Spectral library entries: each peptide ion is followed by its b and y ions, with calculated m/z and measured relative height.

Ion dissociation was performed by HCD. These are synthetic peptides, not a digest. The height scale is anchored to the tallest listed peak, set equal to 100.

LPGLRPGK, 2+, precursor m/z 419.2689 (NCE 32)
147.113   3 y1
204.134   1 y2
211.144   3 b2
268.166   1 b3
301.187   2 y3
314.200   1 y6++
362.727   100 y7++
457.288   1 y4
537.351   1 b5
570.372   3 y5
627.394   26 y6
724.446   17 y7

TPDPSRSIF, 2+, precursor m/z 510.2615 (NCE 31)
166.086   25 y1
199.108   11 b2
314.135   10 b3
353.698   10 y6++
459.738   20 y8++
609.336   8 y5
706.388   100 y6
821.415   33 y7
854.437   3 b8
918.468   10 y8

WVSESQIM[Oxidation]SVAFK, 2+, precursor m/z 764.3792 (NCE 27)
147.113   6 y1
286.155   46 b2
294.181   10 y2
365.218   18 y3
373.187   9 b3
464.287   4 y4
470.252   1 y8++
502.230   3 b4
513.768   5 y9++
551.319   9 y5
589.262   2 b5
621.805   4 y11++
671.340   2 y12++
698.354   16 y6
717.320   2 b6
811.438   16 y7
830.404   2 b7
939.497   10 y8
977.440   1 b8
1026.529   25 y9
1064.472   1 b9
1155.571   11 y10
1163.540   1 b10
1234.577   1 b11
1242.604   100 y11
1341.672   8 y12
1381.646   1 b12

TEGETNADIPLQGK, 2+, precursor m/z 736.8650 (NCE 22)
147.113   1 y1
204.134   17 y2
231.098   19 b2
288.119   6 b3
332.193   8 y3
417.162   13 b4
445.277   2 y4
518.209   5 b5
528.788   2 y10++
542.330   100 y5
593.309   1 y11++
621.820   13 y12++
632.252   4 b6
655.414   12 y6
703.289   6 b7
770.441   21 y7
818.316   10 b8
841.478   14 y8
931.400   33 b9
955.521   17 y9
1028.453   1 b10
1056.568   23 y10
1141.537   3 b11
1185.611   2 y11
1242.632   22 y12
1269.596   7 b12
1326.617   1 b13

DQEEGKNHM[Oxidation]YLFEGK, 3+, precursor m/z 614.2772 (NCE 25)
147.113   6 y1
204.134   44 y2
244.093   61 b2
333.177   6 y3
373.135   18 b3
452.218   3 y7++
469.702   10 b8++
480.245   9 y4
502.178   4 b4
520.747   8 y8++
543.219   16 b9++
577.769   8 y9++
624.751   7 b10++
641.816   3 y10++
670.327   36 y11++
681.293   5 b11++
734.848   43 y12++
754.827   4 b12++
756.393   16 y6
799.369   100 y13++
801.337   2 b7
819.349   20 b13++
847.859   4 b14++
903.428   8 y7
938.396   3 b8